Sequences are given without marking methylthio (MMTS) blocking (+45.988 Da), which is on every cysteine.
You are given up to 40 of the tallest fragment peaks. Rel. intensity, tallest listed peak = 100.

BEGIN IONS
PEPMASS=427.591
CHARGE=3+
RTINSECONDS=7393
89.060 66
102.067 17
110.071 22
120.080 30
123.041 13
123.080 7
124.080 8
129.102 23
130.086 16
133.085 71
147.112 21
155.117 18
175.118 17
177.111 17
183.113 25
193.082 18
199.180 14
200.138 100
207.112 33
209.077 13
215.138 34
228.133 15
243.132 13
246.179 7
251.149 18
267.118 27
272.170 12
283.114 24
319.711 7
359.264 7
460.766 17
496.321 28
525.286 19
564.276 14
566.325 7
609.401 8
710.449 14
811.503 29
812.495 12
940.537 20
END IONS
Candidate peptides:
#1 NLIETTIHLVK [very high]
Chemical formula: C58H101N15O17
Theoretical neutral mass: 1279.7500 Da
Share of listed intensity explained: 35%
Backbone bonds with an ion: 9 of 10
Protein match: Oxidant-induced cell-cycle arrest protein 5 (OCA5, P38738)
Organism: Saccharomyces cerevisiae
Observed mass: 1279.751 Da
Stretches of unproven order: N1-L2
Interpreted peaks: 110.07 immonium H; 129.10 y1-H2O; 130.09 y1-NH3; 147.11 y1; 200.14 a2; 228.13 b2; 246.18 y2; 359.26 y3; 496.32 y4; 609.40 y5; 710.45 y6; 811.50 y7; 940.54 y8

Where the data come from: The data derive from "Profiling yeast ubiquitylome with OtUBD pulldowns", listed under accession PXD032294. The sample derives from Saccharomyces cerevisiae. Sample conditions: material: whole cell lysate, affinity pulldown eluate; medium: YPD; time: mid-exponential phase. Enzyme: trypsin. MS/MS acquired on Q Exactive.